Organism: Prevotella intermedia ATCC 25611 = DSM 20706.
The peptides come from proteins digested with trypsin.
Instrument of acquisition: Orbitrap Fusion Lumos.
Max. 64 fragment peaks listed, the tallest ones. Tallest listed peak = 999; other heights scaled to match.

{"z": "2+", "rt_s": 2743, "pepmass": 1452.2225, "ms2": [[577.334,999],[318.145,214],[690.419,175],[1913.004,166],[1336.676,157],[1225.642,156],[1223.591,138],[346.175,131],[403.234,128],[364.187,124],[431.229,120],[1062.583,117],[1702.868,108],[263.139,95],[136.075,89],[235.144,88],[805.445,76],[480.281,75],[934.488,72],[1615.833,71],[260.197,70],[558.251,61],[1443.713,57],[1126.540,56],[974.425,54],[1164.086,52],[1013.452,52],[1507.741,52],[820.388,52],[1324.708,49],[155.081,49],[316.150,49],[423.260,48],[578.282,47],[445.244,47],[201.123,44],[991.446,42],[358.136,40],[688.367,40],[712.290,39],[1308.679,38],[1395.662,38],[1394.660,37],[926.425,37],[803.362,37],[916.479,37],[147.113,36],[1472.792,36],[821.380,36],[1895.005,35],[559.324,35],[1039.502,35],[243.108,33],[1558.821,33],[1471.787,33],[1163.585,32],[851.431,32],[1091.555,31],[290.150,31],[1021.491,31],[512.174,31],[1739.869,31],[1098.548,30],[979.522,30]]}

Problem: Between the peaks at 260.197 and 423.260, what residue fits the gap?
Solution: The gap amounts to 163.063; the matching residue is tyrosine (Y) at residue mass 163.063.

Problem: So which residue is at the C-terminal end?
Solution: Lysine (K)

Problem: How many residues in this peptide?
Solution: The peptide has 26 residues.

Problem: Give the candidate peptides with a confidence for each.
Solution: YVTVDNQGNPLSGSFVYKEDIPGYLK
Estimated confidence: 0.99
Other possibilities: -

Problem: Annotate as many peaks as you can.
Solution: 577.334 is y5, 318.145 is int. PGY, 690.419 is y6, 1913.004 is y17, 1225.642 is y10, 346.175 is b3-H2O, 364.187 is b3, 431.229 is int. IPGY, 1062.583 is y9, 1702.868 is y15, 263.139 is b2, 136.075 is imm(Y), 235.144 is a2, 805.445 is y7, 480.281 is y4, 934.488 is y8, 1615.833 is y14, 260.197 is y2, 1443.713 is precursor-NH3 2+, 974.425 is b9-NH3, 1164.086 is y21 2+ 13C, 820.388 is b7, 1324.708 is y11, 155.081 is int. PG, 316.150 is int. TVD, 423.260 is y3, 578.282 is b5, 445.244 is b4-H2O, 201.123 is int. VT, 991.446 is b9, 358.136 is int. DNQ, 803.362 is b7-NH3, 916.479 is y8-H2O, 147.113 is y1, 1472.792 is y12 13C, 1895.005 is y17-H2O, 243.108 is int. NQ, 1558.821 is y13, 1471.787 is y12, 1163.585 is y21 2+

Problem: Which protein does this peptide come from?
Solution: Thiol:disulfide interchange protein (CTM59_03730, A0A2D3L8S4), residues 649 to 674; the same sequence is also encoded elsewhere (other genes: 2).

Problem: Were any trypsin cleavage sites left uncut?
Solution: 1 missed: after K18.

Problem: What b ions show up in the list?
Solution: b2, b3, b5, b7 and b9.